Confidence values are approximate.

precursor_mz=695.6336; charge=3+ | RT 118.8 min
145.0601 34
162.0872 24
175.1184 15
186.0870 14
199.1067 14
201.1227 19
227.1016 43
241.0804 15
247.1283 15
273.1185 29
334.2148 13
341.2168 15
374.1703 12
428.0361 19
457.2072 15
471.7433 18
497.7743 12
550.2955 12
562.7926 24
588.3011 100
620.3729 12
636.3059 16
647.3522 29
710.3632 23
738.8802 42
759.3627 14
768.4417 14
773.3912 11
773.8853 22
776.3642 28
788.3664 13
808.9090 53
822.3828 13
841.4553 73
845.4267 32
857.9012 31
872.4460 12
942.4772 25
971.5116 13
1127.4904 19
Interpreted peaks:
ion	m/z
b2	145.06
y2	247.13
b3	273.12
int. PPFD	457.21
y5	588.30
int. PRPPFD	710.36
y13-H3PO4^2	738.88
y14-H3PO4^2	822.38
y7	841.46
y15-H3PO4^2	857.90
Peptide matches:
1. SGQAS(+79.97)PSRPES(+79.97)PRPPFDL (prob. 80%)
2. SGQAS(+79.97)PS(+79.97)RPESPRPPFDL (prob. 10%)
Neutral mass: 2083.879 Da

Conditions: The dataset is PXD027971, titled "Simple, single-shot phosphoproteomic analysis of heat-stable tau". The study's record names Macaca mulatta and Rattus norvegicus. Conditions of this sample: material: dorsolateral prefrontal cortex; time: 25.3 years of age; age group: aged; extract: heat-stable fraction, TiO2 phosphopeptide enrichment. Peptides were generated by digestion with trypsin. Acquisition instrument: Q Exactive.